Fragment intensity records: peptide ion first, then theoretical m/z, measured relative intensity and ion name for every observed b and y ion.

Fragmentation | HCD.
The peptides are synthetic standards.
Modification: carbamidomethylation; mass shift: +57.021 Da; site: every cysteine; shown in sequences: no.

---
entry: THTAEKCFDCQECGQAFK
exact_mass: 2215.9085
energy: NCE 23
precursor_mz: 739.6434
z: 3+
ions:
- mz: 147.113
  intensity: 9.1
  ann: "y1"
- mz: 239.114
  intensity: 68.2
  ann: "b2"
- mz: 294.181
  intensity: 9.1
  ann: "y2"
- mz: 340.162
  intensity: 9.1
  ann: "b3"
- mz: 365.218
  intensity: 4.5
  ann: "y3"
- mz: 545.735
  intensity: 9.1
  ann: "b9^2"
- mz: 550.298
  intensity: 4.5
  ann: "y5"
- mz: 689.779
  intensity: 4.5
  ann: "b11^2"
- mz: 710.329
  intensity: 9.1
  ann: "y6"
- mz: 754.301
  intensity: 9.1
  ann: "b12^2"
- mz: 839.372
  intensity: 18.2
  ann: "y7"
- mz: 903.866
  intensity: 9.1
  ann: "y14^2"
- mz: 939.384
  intensity: 18.2
  ann: "y15^2"
- mz: 962.375
  intensity: 9.1
  ann: "b16^2"
- mz: 967.430
  intensity: 9.1
  ann: "y8"
- mz: 989.908
  intensity: 100.0
  ann: "y16^2"
- mz: 1127.461
  intensity: 9.1
  ann: "y9"

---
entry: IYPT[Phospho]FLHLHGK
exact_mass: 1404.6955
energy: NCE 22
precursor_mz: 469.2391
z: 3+
ions:
- mz: 147.113
  intensity: 1.0
  ann: "y1"
- mz: 204.134
  intensity: 2.0
  ann: "y2"
- mz: 277.155
  intensity: 21.0
  ann: "b2"
- mz: 341.193
  intensity: 2.0
  ann: "y3"
- mz: 454.277
  intensity: 2.0
  ann: "y4"
- mz: 565.281
  intensity: 100.0
  ann: "y9^2"
- mz: 591.336
  intensity: 2.0
  ann: "y5"
- mz: 646.813
  intensity: 19.0
  ann: "y10^2"
- mz: 704.420
  intensity: 1.0
  ann: "y6"
- mz: 851.489
  intensity: 2.0
  ann: "y7"

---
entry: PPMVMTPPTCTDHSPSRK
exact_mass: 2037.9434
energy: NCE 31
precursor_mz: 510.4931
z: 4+
ions:
- mz: 147.113
  intensity: 7.0
  ann: "y1"
- mz: 195.113
  intensity: 3.0
  ann: "b2"
- mz: 287.669
  intensity: 2.0
  ann: "y5^2"
- mz: 326.153
  intensity: 11.0
  ann: "b3"
- mz: 356.198
  intensity: 3.0
  ann: "y6^2"
- mz: 425.222
  intensity: 48.0
  ann: "b4"
- mz: 429.203
  intensity: 3.0
  ann: "y11^3"
- mz: 461.554
  intensity: 44.0
  ann: "y12^3"
- mz: 487.299
  intensity: 28.0
  ann: "y4"
- mz: 544.251
  intensity: 13.0
  ann: "y9^2"
- mz: 556.262
  intensity: 50.0
  ann: "b5"
- mz: 574.331
  intensity: 16.0
  ann: "y5"
- mz: 594.775
  intensity: 17.0
  ann: "y10^2"
- mz: 643.301
  intensity: 100.0
  ann: "y11^2"
- mz: 657.310
  intensity: 44.0
  ann: "b6"
- mz: 691.828
  intensity: 55.0
  ann: "y12^2"
- mz: 711.390
  intensity: 17.0
  ann: "y6"
- mz: 826.417
  intensity: 6.0
  ann: "y7"
- mz: 927.464
  intensity: 7.0
  ann: "y8"
- mz: 1087.495
  intensity: 2.0
  ann: "y9"

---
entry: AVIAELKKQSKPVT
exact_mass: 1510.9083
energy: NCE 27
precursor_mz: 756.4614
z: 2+
ions:
- mz: 120.066
  intensity: 3.2
  ann: "y1"
- mz: 171.113
  intensity: 15.8
  ann: "b2"
- mz: 219.134
  intensity: 2.1
  ann: "y2"
- mz: 284.197
  intensity: 22.1
  ann: "b3"
- mz: 316.187
  intensity: 75.8
  ann: "y3"
- mz: 355.234
  intensity: 9.5
  ann: "b4"
- mz: 444.282
  intensity: 8.4
  ann: "y4"
- mz: 484.277
  intensity: 20.0
  ann: "b5"
- mz: 531.314
  intensity: 7.4
  ann: "y5"
- mz: 579.348
  intensity: 4.2
  ann: "y10^2"
- mz: 597.361
  intensity: 11.6
  ann: "b6"
- mz: 614.867
  intensity: 13.7
  ann: "y11^2"
- mz: 647.398
  intensity: 10.5
  ann: "b12^2"
- mz: 659.372
  intensity: 6.3
  ann: "y6"
- mz: 671.409
  intensity: 25.3
  ann: "y12^2"
- mz: 696.932
  intensity: 100.0
  ann: "b13^2"
- mz: 720.943
  intensity: 3.2
  ann: "y13^2"
- mz: 787.467
  intensity: 15.8
  ann: "y7"
- mz: 853.551
  intensity: 11.6
  ann: "b8"
- mz: 915.562
  intensity: 13.7
  ann: "y8"
- mz: 981.609
  intensity: 12.6
  ann: "b9"
- mz: 1028.646
  intensity: 10.5
  ann: "y9"
- mz: 1068.641
  intensity: 8.4
  ann: "b10"
- mz: 1157.689
  intensity: 9.5
  ann: "y10"
- mz: 1196.736
  intensity: 49.5
  ann: "b11"
- mz: 1228.726
  intensity: 11.6
  ann: "y11"
- mz: 1341.810
  intensity: 5.3
  ann: "y12"